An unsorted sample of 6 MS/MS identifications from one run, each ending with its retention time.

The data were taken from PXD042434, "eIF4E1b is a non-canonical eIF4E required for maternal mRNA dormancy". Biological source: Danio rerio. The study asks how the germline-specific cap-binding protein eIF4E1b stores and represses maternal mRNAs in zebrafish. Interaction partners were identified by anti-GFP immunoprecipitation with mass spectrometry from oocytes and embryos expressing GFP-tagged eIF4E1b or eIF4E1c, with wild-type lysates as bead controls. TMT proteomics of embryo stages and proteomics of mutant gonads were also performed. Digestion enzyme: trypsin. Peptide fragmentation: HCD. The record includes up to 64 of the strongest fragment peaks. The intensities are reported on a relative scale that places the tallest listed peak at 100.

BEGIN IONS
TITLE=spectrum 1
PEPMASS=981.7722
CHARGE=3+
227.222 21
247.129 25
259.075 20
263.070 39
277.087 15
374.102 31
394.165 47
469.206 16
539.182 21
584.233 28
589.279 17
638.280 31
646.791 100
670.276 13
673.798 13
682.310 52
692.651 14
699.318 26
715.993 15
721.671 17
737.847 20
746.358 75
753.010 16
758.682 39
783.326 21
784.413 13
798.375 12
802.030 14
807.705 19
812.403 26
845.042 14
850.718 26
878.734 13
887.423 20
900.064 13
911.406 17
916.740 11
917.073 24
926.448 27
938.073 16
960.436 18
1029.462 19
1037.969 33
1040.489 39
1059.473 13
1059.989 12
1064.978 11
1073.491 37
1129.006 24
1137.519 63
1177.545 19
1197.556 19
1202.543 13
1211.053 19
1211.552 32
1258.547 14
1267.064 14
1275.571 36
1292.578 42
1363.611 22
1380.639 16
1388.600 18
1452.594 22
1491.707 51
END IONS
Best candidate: RNEANNINNHDAKPGQGEDAQFEM[+15.9949]DI (0.99)
Fragment assignments: 646.791 is b11 2+, 746.358 is b13 2+, 1137.519 is b21 2+, 682.310 is b12 2+, 1491.707 is b13, 394.165 is y3, 1292.578 is b11, 263.070 is internal M[+15.9949]D, 1040.489 is b9, 1073.491 is b20 2+, 1275.571 is b23 2+, 1037.969 is b19 2+, 1211.552 is b22 2+ M+1, 638.280 is b11-NH3 2+, 584.233 is internal PGQGED, 926.448 is b8, 812.403 is b7, 699.318 is b6, 247.129 is y2, 1129.006 is b21-NH3 2+, 1452.594 is y13, 1363.611 is b12, 539.182 is internal FEM[+15.9949]D, 259.075 is internal EM[+15.9949]-H2O, 887.423 is b16 2+, 737.847 is b13-NH3 2+, 1211.053 is b22 2+, 1177.545 is b10, 1029.462 is b19-NH3 2+, 1388.600 is y13-CH4SO, 960.436 is precursor-CH4SO 3+, 589.279 is b10 2+, 469.206 is internal PGQGE, 277.087 is internal EM[+15.9949], 1267.064 is b23-NH3 2+, 1202.543 is b22-NH3 2+, 673.798 is b12-NH3 2+, 670.276 is y5, 1064.978 is b20-NH3 2+
Eluted at 49.5 min

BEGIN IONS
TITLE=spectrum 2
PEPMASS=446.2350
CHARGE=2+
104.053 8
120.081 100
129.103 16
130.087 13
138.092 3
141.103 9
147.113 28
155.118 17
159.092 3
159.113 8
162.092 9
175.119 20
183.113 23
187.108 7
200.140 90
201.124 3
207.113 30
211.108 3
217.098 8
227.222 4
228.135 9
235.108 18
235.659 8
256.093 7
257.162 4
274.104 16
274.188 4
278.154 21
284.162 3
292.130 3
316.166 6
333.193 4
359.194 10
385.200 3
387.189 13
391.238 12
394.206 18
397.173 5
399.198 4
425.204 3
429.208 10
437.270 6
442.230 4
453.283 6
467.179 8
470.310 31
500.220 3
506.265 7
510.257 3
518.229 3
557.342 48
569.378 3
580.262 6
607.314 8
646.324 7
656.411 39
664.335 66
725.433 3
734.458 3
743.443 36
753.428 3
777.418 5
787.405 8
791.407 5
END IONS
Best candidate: NLGTDLMK (0.99)
Fragment assignments: 200.140 is a2, 664.335 is y6, 147.113 is y1, 278.154 is y2, 129.103 is y1-H2O, 274.104 is internal GTD, 130.087 is y1-NH3, 387.189 is internal LGTD, 391.238 is y3, 228.135 is b2, 607.314 is y5, 104.053 is M immonium, 506.265 is y4, 256.093 is internal GTD-H2O, 646.324 is y6-H2O, 777.418 is y7, 257.162 is a3, 211.108 is b2-NH3
Likely co-fragmented peptide: FSVSPVVR (2+), giving 175.119 is y1, 235.108 is b2, 274.188 is y2, 470.310 is y4, 557.342 is y5, 656.411 is y6, 743.443 is y7
Eluted at 51.1 min

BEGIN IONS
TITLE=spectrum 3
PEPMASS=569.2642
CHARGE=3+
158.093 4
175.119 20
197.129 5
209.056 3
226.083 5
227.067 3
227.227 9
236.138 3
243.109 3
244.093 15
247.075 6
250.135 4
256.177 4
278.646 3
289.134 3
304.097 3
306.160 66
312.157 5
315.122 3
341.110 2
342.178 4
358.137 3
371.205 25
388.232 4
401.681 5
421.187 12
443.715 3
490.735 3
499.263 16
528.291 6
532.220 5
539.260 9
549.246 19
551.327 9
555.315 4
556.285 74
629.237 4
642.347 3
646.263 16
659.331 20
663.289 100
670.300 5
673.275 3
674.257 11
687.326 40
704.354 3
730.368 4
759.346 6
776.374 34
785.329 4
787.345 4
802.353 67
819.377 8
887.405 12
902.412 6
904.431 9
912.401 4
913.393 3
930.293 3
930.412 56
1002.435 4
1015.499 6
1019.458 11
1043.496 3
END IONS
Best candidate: RVDQGMDQINQDMR (0.99)
Fragment assignments: 663.289 is y5, 556.285 is b5, 802.353 is b7, 306.160 is y2, 930.412 is b8, 687.326 is b6, 776.374 is y6, 371.205 is b3, 659.331 is a6, 175.119 is y1, 549.246 is y4, 499.263 is b4, 646.263 is y5-NH3, 244.093 is internal DQ, 421.187 is y3, 887.405 is y7-NH3, 1019.458 is y8, 904.431 is y7, 539.260 is b5-NH3, 902.412 is a8, 528.291 is a5, 759.346 is y6-NH3, 247.075 is internal MD, 1015.499 is a9, 532.220 is y4-NH3, 401.681 is b7 2+, 670.300 is b6-NH3, 912.401 is b8-H2O, 785.329 is b7-NH3, 256.177 is b2, 250.135 is b4 2+, 158.093 is y1-NH3, 1002.435 is y8-NH3, 243.109 is internal NQ, 358.137 is internal NQD, 913.393 is b8-NH3, 289.134 is y2-NH3, 1043.496 is b9, 443.715 is y7-H2O 2+, 278.646 is b5 2+, 304.097 is internal GMD
Eluted at 47.0 min

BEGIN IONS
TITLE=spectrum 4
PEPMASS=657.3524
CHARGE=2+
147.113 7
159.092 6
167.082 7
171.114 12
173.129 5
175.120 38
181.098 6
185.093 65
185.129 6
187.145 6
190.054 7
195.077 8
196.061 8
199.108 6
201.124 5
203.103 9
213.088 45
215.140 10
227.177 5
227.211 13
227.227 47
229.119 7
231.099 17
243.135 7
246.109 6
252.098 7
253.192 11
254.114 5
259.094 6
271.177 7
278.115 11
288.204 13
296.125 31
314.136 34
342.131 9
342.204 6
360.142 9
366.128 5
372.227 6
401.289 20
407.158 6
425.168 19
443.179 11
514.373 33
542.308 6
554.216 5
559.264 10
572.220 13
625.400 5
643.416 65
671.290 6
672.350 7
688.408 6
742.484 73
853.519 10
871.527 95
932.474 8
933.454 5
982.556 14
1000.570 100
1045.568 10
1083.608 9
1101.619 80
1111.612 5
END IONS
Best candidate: DPTEEVEILLR (0.99)
Fragment assignments: 1000.570 is y8, 871.527 is y7, 1101.619 is y9, 742.484 is y6, 185.093 is a2, 643.416 is y5, 213.088 is b2, 175.120 is y1, 314.136 is b3, 514.373 is y4, 296.125 is b3-H2O, 401.289 is y3, 425.168 is b4-H2O, 231.099 is internal TE, 982.556 is y8-H2O, 572.220 is b5, 288.204 is y2, 171.114 is internal PT-CO, 443.179 is b4, 215.140 is internal EI-CO, 853.519 is y7-H2O, 342.131 is internal TEE-H2O, 1083.608 is y9-H2O, 360.142 is internal TEE, 203.103 is internal TE-CO, 195.077 is b2-H2O, 271.177 is y2-NH3, 229.119 is internal EV, 243.135 is internal EI, 259.094 is internal EE, 199.108 is internal PT, 542.308 is y9-H2O 2+, 342.204 is internal VEI, 181.098 is internal PT-H2O, 671.290 is b6, 554.216 is b5-H2O, 201.124 is internal EV-CO, 625.400 is y5-H2O, 227.177 is internal IL
Eluted at 104.6 min

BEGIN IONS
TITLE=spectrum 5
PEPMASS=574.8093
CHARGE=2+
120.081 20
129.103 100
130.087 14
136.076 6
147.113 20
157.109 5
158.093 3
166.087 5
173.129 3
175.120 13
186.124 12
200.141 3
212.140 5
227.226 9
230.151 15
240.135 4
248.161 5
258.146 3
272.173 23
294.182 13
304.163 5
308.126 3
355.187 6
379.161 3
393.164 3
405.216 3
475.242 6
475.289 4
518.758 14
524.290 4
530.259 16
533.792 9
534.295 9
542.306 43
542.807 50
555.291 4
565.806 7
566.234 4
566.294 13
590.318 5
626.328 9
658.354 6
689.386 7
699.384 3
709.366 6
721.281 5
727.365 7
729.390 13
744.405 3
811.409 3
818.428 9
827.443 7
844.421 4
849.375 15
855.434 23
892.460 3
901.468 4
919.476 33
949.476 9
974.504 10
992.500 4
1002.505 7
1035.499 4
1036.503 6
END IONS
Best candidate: TKTEVDNLTK (0.90)
Fragment assignments: 129.103 is y1-H2O, 919.476 is y8, 147.113 is y1, 230.151 is b2, 130.087 is y1-NH3, 818.428 is y7, 565.806 is precursor-H2O 2+, 1002.505 is b9, 689.386 is y6, 590.318 is y5, 248.161 is y2, 212.140 is b2-H2O, 524.290 is y9 2+, 901.468 is b8, 475.289 is y4
Eluted at 19.2 min

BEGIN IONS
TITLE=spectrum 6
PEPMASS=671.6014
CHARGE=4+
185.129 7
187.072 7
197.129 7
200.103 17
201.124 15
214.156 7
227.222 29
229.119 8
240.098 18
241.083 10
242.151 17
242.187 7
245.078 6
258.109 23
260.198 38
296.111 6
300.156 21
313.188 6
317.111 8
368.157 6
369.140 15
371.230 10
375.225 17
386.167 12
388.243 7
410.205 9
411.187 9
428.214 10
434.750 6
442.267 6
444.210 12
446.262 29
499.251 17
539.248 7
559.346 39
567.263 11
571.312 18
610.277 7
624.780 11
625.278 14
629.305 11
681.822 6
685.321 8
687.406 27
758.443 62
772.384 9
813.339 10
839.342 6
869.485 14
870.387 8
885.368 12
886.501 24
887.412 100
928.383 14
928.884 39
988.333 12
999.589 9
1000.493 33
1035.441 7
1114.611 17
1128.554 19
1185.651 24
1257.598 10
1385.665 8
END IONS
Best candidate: KLEAESNDLQEQIADLQAQIADLK (0.99)
Fragment assignments: 887.412 is b8, 758.443 is y7, 559.346 is y5, 260.198 is y2, 1000.493 is b9, 446.262 is y4, 687.406 is y6, 886.501 is y8, 1185.651 is y11, 258.109 is internal QE, 300.156 is internal IAD, 1128.554 is b10, 240.098 is internal QE-H2O, 571.312 is b5, 375.225 is y3, 499.251 is internal LQEQ, 1114.611 is y10, 242.151 is internal LQ, 200.103 is internal QA, 201.124 is internal DL-CO, 386.167 is internal QEQ, 444.210 is b8 2+, 629.305 is b11 2+, 428.214 is internal QIAD, 1257.598 is b11, 371.230 is b3, 772.384 is b7, 999.589 is y9, 317.111 is internal SND, 229.119 is internal DL, 1385.665 is b12, 870.387 is b8-NH3, 214.156 is internal LQ-CO, 242.187 is b2, 185.129 is internal IA, 187.072 is internal AD, 313.188 is internal QIA, 442.267 is b4, 434.750 is y8-H2O 2+, 368.157 is internal QEQ-H2O
Eluted at 115.4 min